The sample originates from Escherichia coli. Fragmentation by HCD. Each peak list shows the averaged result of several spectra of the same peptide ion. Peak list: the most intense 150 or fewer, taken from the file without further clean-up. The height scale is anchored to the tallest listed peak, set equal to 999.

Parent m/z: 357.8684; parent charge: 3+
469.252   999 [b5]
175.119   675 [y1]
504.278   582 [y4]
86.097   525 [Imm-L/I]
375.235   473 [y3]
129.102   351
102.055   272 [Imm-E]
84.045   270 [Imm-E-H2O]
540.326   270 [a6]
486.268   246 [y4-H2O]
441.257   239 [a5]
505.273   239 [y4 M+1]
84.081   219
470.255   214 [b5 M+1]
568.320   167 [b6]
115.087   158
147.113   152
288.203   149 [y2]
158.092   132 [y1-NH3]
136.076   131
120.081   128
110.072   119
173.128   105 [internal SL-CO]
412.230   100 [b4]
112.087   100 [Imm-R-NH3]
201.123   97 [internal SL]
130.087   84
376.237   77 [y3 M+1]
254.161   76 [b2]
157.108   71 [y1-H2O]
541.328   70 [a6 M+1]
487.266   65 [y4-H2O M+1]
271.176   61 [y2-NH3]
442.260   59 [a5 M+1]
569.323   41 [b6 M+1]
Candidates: {"RPTGGVESLR": "99%"}
Modified residues: none | Bonds covered: 7 of 9 | Species: Escherichia coli